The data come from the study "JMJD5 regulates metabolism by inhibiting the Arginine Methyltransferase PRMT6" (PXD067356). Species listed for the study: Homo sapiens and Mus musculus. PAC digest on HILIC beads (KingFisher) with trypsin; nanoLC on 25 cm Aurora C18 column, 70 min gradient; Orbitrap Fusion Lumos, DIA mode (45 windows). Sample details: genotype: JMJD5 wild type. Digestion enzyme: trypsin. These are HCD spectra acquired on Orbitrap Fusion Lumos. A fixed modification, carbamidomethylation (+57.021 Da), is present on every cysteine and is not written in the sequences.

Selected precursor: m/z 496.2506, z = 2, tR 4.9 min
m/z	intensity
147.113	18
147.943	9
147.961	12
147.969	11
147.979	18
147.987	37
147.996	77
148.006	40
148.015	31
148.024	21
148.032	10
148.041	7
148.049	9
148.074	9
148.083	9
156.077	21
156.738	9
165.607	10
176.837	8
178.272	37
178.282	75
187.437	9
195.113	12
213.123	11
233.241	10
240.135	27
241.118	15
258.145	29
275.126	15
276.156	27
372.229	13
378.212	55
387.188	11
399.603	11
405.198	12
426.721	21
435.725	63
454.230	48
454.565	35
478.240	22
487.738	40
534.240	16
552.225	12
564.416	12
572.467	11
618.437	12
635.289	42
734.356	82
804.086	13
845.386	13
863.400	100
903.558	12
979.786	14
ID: KEVTEEEK
Estimated confidence: 99%
Not ruled out: none
Mods: none
Chemical formula: C41H70N10O18
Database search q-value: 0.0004
Explained peaks: y1 at 147.113; y2 at 276.156; y3 at 405.198; y4 at 534.240; y5 at 635.289; y6 at 734.356; y7 at 863.400; b2 at 258.145; b7 at 845.386; y3-H2O at 387.188; b2-H2O at 240.135; b2-NH3 at 241.118; precursor-NH3²⁺ at 487.738